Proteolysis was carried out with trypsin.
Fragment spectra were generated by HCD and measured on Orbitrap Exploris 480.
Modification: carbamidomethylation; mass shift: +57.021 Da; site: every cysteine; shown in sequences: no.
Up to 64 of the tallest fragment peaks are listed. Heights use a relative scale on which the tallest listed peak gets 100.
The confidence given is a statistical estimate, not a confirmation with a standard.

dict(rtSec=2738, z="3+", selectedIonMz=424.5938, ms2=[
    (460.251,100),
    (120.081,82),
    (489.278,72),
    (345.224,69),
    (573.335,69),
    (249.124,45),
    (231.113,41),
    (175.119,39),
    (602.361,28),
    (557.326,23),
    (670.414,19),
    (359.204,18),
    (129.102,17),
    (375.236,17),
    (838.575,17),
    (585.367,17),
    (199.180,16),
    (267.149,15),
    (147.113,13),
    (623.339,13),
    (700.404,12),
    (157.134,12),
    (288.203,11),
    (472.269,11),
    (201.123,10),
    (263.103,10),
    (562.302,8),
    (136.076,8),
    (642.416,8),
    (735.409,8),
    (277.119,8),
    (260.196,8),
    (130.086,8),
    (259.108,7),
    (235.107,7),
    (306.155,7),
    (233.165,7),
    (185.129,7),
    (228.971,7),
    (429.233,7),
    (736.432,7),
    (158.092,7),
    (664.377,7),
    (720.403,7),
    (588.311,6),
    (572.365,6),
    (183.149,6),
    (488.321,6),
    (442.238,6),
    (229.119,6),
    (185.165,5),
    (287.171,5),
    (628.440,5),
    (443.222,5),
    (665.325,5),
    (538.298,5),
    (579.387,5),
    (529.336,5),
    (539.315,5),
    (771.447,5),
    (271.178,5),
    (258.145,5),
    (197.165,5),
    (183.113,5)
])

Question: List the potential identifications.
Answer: KIVSEILNSIR (secure)

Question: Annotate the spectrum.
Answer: 158.092 y1-NH3; 175.119 y1; 271.178 y2-NH3; 288.203 y2; 375.236 y3; 429.233 int IVSE; 489.278 y4; 529.336 a5; 539.315 b5-H2O; 557.326 b5; 602.361 y5; 642.416 a6; 670.414 b6